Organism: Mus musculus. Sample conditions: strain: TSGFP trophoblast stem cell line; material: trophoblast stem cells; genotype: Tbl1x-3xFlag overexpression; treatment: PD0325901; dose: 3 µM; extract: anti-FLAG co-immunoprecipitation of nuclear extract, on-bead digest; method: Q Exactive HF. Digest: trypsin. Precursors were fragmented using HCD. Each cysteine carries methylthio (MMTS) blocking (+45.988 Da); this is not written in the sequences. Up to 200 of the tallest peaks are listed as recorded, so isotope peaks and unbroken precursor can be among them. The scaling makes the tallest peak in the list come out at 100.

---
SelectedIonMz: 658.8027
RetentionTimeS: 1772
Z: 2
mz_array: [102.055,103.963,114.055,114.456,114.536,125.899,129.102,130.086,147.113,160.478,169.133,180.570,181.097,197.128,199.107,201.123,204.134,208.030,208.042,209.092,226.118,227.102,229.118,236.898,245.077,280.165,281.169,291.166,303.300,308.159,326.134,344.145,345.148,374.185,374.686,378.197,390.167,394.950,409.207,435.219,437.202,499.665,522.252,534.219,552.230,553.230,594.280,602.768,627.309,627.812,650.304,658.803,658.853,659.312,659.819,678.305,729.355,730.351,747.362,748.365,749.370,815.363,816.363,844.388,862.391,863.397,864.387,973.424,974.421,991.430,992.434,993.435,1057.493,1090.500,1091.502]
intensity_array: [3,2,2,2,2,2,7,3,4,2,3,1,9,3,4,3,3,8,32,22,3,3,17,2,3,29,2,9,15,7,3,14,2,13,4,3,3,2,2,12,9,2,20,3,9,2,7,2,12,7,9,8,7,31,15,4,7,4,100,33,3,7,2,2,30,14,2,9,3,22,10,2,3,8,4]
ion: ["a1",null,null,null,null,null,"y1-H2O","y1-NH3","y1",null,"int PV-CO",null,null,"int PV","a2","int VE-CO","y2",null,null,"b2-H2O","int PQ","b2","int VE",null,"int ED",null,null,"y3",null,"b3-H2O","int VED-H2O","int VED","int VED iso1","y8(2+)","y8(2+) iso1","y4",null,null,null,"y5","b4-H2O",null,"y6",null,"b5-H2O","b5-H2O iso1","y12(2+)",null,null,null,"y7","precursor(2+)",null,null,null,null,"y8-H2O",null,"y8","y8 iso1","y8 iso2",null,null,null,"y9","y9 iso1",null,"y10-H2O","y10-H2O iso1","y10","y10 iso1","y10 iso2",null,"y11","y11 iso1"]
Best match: EPVEDPQSGSSGK, 99%
Chemical formula: C53H85N15O24; Mass error: +1.3 ppm; Share of listed intensity explained: 68%; Backbone bonds with an ion: 12 of 12; Protein match: Leucine-rich repeat flightless-interacting protein 1 (Lrrfip1, Q3UZ39); Position in protein: 616-628; Order not shown by the fragments: none